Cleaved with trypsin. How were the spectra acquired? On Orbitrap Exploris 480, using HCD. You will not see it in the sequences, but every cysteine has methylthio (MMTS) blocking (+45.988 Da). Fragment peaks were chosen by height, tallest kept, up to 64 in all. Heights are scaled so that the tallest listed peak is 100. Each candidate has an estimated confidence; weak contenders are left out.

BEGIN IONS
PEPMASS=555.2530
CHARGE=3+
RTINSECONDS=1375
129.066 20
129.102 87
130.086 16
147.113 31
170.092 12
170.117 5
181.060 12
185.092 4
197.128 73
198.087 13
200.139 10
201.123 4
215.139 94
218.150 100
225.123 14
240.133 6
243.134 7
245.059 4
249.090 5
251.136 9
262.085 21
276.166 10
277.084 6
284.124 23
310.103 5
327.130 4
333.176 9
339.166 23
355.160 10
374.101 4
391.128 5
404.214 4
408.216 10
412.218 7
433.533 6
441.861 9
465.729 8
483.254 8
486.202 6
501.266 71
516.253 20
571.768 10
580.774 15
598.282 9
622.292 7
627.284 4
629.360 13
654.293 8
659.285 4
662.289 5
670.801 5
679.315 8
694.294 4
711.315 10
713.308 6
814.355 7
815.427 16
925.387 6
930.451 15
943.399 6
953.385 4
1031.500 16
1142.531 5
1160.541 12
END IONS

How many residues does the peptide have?
15 amino acid residues.

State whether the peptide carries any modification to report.
Yes. To be listed: oxidation on M4.

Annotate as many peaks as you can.
147.113 is y1 +K, 218.150 is y2 +A, 333.176 is y3 +D, 404.214 is y4 +A, 501.266 is y5 +P, 251.136 is y5 2+, 629.360 is y6 +K, 815.427 is y8 +GE, 408.216 is y8 2+, 930.451 is y9 +D, 465.729 is y9 2+, 1031.500 is y10 +T, 516.253 is y10 2+, 1160.541 is y11 +E, 580.774 is y11 2+, 654.293 is y12 2+ +M(+15.99), 711.315 is y13 2+ +N, 243.134 is b2 +EI, 129.102 is y1-H2O, 130.086 is y1-NH3, 200.139 is y2-H2O, 201.123 is y2-NH3, 483.254 is y5-H2O, 1142.531 is y11-H2O, 571.768 is y11-H2O 2+, 622.292 is y12-CH4SO 2+, 679.315 is y13-CH4SO 2+, 225.123 is b2-H2O, 339.166 is b3-H2O, 486.202 is b4-H2O, 215.139 is a2, 249.090 is internal M(+15.99)E-CO, 262.085 is internal NM(+15.99), 277.084 is internal M(+15.99)E, 284.124 is internal PAD, 355.160 is internal PADA, 391.128 is internal NM(+15.99)E, 412.218 is internal GEKP

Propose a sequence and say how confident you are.
* EINM(+15.99)ETDGEKPADAK | 99%

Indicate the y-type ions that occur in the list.
y1, y2, y3, y4, y5, y6, y8, y9, y10, y11, y12 and y13.

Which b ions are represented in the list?
b2.

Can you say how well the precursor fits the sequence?
The calculated m/z equals 555.2542; accordingly, the error equals -2.1 ppm.